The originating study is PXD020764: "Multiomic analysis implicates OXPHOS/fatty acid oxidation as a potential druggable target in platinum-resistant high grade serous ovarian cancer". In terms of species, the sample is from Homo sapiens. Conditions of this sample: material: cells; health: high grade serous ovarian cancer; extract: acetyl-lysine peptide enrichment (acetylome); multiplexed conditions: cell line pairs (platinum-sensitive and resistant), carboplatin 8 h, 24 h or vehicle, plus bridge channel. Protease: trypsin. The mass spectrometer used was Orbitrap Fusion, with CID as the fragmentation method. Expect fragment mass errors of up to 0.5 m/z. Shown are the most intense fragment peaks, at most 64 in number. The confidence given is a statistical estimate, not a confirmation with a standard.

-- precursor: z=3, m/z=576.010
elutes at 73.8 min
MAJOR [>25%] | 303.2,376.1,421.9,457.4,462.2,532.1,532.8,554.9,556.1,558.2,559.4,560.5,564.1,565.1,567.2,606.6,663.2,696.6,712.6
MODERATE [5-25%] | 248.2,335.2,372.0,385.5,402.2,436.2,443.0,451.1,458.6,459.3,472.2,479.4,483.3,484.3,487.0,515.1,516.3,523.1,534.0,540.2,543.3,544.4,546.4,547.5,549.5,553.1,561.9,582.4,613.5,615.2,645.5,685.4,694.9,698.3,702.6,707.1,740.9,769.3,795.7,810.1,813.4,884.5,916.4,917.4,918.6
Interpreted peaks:
  303.2 y2 +QR
  402.2 y3 +V
  685.4 y5 +K[+42.0106]L
  813.4 y6 +Q
  884.5 y7 +A
  443.0 y7++
  421.9 b6++
  457.4 b7++ +A
  606.6 b9++ +QK[+42.0106]
  663.2 b10++ +L
  712.6 b11++ +V
  459.3 a3
Putative peptide: [+229.1629]-SAVQQVAQK[+42.0106]LVQR
Confidence in the match: 99%
Other candidates: -
Formula: C72[13C]4H133N22[15N]O22 | Calculated monoisotopic mass: 1725.0100 Da | Share of listed intensity explained: 28% | Protein: Zinc finger and BTB domain-containing protein 11 (ZBTB11, O95625) | Species: Homo sapiens | Observed mass: 1725.008 Da | Residues whose order the peaks leave open: S1-V6, Q12-R13